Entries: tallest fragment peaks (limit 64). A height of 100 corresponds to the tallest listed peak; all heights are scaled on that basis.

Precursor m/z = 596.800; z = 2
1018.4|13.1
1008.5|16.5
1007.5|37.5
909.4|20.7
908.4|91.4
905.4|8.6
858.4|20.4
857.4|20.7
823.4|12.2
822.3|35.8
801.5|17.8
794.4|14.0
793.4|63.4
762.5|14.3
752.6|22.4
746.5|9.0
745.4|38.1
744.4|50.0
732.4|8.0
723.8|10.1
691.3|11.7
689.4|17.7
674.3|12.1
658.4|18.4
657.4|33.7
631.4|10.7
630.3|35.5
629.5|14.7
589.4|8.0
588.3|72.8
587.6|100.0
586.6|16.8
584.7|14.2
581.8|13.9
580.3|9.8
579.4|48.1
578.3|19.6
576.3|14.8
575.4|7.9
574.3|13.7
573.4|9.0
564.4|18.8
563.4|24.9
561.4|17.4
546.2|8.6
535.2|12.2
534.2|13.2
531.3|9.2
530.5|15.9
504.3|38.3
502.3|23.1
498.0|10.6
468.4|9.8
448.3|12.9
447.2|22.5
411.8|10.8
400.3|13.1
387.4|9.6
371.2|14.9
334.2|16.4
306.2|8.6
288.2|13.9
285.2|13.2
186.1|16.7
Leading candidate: ANVDYQDVIR 0.99
PTMs: none
Formula: C51H81N15O18
Calculated monoisotopic mass: 1191.5884 Da
Matched intensity: 44%
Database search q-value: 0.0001
Residues whose order the peaks leave open: none
Annotation: 186.1 = b2 | 285.2 = b3 | 288.2 = y2 | 387.4 = y3 | 400.3 = b4 | 502.3 = y4 | 504.3 = y8(2+) | 546.2 = b5-NH3 | 561.4 = y9(2+) | 563.4 = b5 | 587.6 = parent-H2O(2+) | 630.3 = y5 | 631.4 = y5 M+1 | 674.3 = b6-NH3 | 691.3 = b6 | 793.4 = y6 | 794.4 = y6 M+1 | 905.4 = b8 | 908.4 = y7 | 909.4 = y7 M+1 | 1007.5 = y8 | 1008.5 = y8 M+1 | 1018.4 = b9

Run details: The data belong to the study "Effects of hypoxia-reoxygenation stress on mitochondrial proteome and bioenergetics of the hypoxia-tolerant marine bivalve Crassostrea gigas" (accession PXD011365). Sample: Magallana gigas. Experimental condition: material: gill mitochondria; extract: phosphoprotein-enriched mitochondrial proteins. The digesting enzyme was trypsin. Fragment m/z values are accurate only to about 0.5.